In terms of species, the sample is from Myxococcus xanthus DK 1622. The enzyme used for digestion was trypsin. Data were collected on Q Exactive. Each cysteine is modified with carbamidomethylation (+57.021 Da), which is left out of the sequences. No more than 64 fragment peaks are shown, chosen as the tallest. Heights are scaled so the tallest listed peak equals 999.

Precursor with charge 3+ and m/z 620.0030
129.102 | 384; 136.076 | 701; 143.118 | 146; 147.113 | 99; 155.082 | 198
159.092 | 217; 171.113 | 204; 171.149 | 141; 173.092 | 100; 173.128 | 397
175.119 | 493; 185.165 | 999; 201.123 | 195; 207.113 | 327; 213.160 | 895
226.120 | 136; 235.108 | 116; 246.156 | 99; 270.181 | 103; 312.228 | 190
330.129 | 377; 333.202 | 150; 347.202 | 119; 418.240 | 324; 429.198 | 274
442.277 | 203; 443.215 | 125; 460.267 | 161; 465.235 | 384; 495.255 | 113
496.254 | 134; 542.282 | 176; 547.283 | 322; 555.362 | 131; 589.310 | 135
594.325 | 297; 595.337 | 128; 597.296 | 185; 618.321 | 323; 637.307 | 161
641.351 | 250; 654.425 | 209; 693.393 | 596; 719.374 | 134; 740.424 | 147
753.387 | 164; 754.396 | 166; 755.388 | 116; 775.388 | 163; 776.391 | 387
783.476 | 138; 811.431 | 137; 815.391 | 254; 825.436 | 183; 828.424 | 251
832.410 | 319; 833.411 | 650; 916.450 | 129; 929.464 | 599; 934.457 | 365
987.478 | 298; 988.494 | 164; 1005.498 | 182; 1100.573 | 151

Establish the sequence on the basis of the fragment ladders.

The precursor has m/z 620.0030 and charge 3+, which gives a neutral mass of 1856.987 Da.

y ions: C-terminus first, starting mass water plus a proton (19.018):
y1 175.119: +156.101 = R
y2 246.156: +71.037 = A
y3 347.202: +101.046 = T
y4 418.240: +71.038 = A
y5 547.283: +129.043 = E
y6 618.321: +71.038 = A
y7 719.374: +101.053 = T
y8 776.391: +57.017 = G
y9 833.411: +57.020 = G
y10 934.457: +101.046 = T
y11 1005.498: +71.041 = A
MH+ - last y ion: 852.50 = a gap, not read here

Beginning at a proton (1.007), read the b ions from the N-terminus:
b2 213.160: +212.153 = a gap that fits L/I + V (order open)
b3 312.228: +99.068 = V
b(n) 641.351: +329.123 = a gap, not read here
b(n) 740.424: +99.073 = V

Joining the ladders at b 740.424 and y 1005.498: 113.08 = L/I

These steps get as far as [212.153]V[329.123]VLATGGTAEATAR, leaving the gaps open. Each L may be isoleucine.

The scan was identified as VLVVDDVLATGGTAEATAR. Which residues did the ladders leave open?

212.153 = VL (calculated 212.152)
329.123 = VDD (calculated 329.122)
The whole peptide comes to 1856.984 Da, against 1856.987 measured.

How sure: near certain, 99%
Assignments: int(AT-H2O) at 155.082; int(AT) at 173.092; y1 at 175.119; a2 at 185.165; b2 at 213.160; y2 at 246.156; b3 at 312.228; int(VDD) at 330.129; y3 at 347.202; y4 at 418.240; int(VVDD) at 429.198; int(DDVL) at 443.215; y5 at 547.283; y6 at 618.321; b6 at 641.351; y7 at 719.374; b7 at 740.424; y8 at 776.391; y9 at 833.411; y10-H2O at 916.450; y10 at 934.457; y11-H2O at 987.478; y11 at 1005.498; y12-H2O at 1100.573